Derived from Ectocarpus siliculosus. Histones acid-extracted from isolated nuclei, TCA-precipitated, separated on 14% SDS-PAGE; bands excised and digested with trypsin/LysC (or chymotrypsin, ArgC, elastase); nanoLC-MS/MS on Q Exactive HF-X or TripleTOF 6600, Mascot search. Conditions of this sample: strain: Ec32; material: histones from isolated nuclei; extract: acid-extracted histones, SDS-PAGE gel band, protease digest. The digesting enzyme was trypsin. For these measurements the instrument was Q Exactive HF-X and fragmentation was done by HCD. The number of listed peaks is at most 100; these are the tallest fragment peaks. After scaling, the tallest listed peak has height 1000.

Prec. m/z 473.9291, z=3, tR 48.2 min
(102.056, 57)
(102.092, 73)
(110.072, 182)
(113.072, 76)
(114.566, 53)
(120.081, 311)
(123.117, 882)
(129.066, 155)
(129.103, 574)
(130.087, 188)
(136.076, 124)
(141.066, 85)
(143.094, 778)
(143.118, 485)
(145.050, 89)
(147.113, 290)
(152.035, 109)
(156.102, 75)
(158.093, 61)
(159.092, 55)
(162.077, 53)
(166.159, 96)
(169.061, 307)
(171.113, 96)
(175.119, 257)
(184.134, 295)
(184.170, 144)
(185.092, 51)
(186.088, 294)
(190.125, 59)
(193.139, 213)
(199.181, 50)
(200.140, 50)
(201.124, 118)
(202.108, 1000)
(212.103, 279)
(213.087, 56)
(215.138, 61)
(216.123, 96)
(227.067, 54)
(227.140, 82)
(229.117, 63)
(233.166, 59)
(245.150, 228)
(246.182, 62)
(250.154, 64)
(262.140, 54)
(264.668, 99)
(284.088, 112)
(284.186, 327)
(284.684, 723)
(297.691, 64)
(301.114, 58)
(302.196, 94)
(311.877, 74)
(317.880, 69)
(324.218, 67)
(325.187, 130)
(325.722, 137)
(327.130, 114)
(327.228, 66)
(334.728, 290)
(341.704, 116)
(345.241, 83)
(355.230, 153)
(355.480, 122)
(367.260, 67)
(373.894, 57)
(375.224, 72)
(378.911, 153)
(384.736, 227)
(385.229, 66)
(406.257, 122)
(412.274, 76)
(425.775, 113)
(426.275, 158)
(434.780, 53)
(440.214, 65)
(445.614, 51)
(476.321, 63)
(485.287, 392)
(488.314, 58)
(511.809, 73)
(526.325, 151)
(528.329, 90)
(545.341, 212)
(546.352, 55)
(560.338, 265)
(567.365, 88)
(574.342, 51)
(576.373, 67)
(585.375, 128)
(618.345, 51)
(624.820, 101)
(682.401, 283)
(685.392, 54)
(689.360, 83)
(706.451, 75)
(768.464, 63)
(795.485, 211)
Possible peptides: {"GQDPNILHGSIIR": 0.99}
Molecular formula: C61H102N20O19; Calculated mass: 1418.7630 Da; Error: +1.7 ppm; Protein: WSC domain-containing protein (Esi_0135_0043, D7FJN8); Organism: Ectocarpus siliculosus; Measured neutral mass: 1418.765 Da; Order not shown by the fragments: G1-Q2, N5-I6, G9-I12
Peak identities: 110.07 = imm H; 158.09 = a2; 169.06 = b2-17; 175.12 = y1; 186.09 = b2; 284.09 = b3-17; 301.11 = b3; 341.70 = y6^2; 373.89 = y10^3; 511.81 = y9^2; 545.34 = y5; 560.34 = y10^2; 682.40 = y6; 795.49 = y7